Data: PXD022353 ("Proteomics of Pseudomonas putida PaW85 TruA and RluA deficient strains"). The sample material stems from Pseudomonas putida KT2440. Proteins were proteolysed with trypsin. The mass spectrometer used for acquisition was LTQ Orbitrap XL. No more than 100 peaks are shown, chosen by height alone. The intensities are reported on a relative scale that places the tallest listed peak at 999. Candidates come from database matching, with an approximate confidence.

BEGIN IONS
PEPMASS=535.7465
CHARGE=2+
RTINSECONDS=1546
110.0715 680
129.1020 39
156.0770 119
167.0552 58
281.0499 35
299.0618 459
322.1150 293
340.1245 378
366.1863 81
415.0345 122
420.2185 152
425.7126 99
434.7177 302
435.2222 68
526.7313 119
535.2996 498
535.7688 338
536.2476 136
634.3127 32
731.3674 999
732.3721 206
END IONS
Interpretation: SDHPVDASSR
Probability: 90%
Modifications: none; Mass error: -0.4 ppm; Explained intensity: 63%; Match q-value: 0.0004; Protein: CTP synthase (pyrG, Q88MG1); Position in protein: 211-220; Neutral mass: 1069.478 Da; Order taken from the database: S1-D2, V5-D6, A7-R10
Peak annotations: y4 = 420.22; y6 = 634.31; y7 = 731.37; y7++ = 366.19; y8++ = 434.72; b3 = 340.12; y8-H2O++ = 425.71; b3-H2O = 322.12; imm. H = 110.07; y8++ isotope = 435.22; y7 isotope = 732.37